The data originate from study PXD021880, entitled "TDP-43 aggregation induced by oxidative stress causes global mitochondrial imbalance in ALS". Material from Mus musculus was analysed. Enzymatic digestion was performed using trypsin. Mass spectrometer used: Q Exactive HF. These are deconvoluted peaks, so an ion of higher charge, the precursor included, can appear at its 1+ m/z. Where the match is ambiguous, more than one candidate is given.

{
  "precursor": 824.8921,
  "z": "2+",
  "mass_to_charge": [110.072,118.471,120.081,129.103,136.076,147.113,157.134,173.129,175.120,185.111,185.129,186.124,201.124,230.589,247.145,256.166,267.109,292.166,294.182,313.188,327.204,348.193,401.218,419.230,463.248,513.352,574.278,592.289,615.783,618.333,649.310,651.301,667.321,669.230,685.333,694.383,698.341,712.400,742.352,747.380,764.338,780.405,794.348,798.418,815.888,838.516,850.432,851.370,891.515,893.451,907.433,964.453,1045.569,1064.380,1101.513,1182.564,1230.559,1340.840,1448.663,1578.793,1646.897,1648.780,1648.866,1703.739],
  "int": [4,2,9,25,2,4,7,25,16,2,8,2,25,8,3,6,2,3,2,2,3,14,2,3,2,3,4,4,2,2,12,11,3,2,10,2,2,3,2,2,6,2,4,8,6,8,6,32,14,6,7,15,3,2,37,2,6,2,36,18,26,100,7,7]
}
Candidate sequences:
- TVFAEHISD(cam)EC(cam)KR (low, 60%)
- TVFAEHISDE(cam)C(cam)KR (very low, 15%)
- anything else (very low, 25%)
Too few site-determining ions to place the modification firmly.
Assigned peaks for the first candidate:
110.072,immonium H
120.081,immonium F
173.129,a2+
175.120,y1+
201.124,b2+
247.145,int VF
267.109,int EH
348.193,b3+
401.218,b4-H2O+
419.230,b4+
463.248,y3+
574.278,y4-H2O+
592.289,y4+
615.783,y9++
651.301,y10++
667.321,b6-H2O+
685.333,b6+
764.338,y5+
780.405,b7-H2O+
798.418,b7+
815.888,precursor-H2O++
851.370,y6+
964.453,y7+
1101.513,y8+
1230.559,y9+
1448.663,y11+
1648.780,precursor+